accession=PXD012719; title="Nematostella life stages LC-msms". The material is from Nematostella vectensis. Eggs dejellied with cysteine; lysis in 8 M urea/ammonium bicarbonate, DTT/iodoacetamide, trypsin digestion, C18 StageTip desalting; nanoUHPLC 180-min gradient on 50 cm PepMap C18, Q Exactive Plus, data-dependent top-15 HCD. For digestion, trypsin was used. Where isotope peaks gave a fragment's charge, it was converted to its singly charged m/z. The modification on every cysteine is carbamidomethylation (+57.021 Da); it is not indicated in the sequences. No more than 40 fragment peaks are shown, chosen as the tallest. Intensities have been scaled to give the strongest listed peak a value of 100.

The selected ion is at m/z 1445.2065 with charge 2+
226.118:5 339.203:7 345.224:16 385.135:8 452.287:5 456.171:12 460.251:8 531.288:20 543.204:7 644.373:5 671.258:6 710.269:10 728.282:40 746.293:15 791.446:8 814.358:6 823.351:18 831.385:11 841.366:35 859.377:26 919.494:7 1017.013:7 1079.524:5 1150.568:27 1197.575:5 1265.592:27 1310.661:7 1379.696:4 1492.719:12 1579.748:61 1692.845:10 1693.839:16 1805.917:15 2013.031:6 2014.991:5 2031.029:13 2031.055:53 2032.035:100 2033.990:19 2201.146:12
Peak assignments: 345.224 = y(3), 460.251 = y(4), 531.288 = y(5), 644.373 = y(6), 791.446 = y(7), 919.494 = y(8), 1079.524 = y(9), 1150.568 = y(10), 1265.592 = y(11), 1492.719 = y(13), 1579.748 = y(14), 1692.845 = y(15), 1805.917 = y(16), 2031.029 = y(18), 2201.146 = y(20), 746.293 = b(8), 859.377 = b(9), 1197.575 = b(12), 1310.661 = b(13), 2013.031 = y(18)-H2O, 385.135 = b(4)-H2O, 456.171 = b(5)-H2O, 543.204 = b(6)-H2O, 671.258 = b(7)-H2O, 728.282 = b(8)-H2O, 841.366 = b(9)-H2O, 831.385 = a(9), 226.118 = internal PQ, 339.203 = internal IPQ, 452.287 = internal IPQL, 1693.839 = y(15) M+1
Possible peptides:
  EGTDASQGIPQLISNIDACQFIADAVR: 0.99
Formula: C122H197N35O44S; Precursor error: +0.3 ppm; Bond coverage: 16 of 26; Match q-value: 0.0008; From protein: T-complex protein 1 subunit eta (NEMVEDRAFT_v1g238513, A7RIF0); Location: 10-36; Organism: Nematostella vectensis; Neutral mass: 2888.398 Da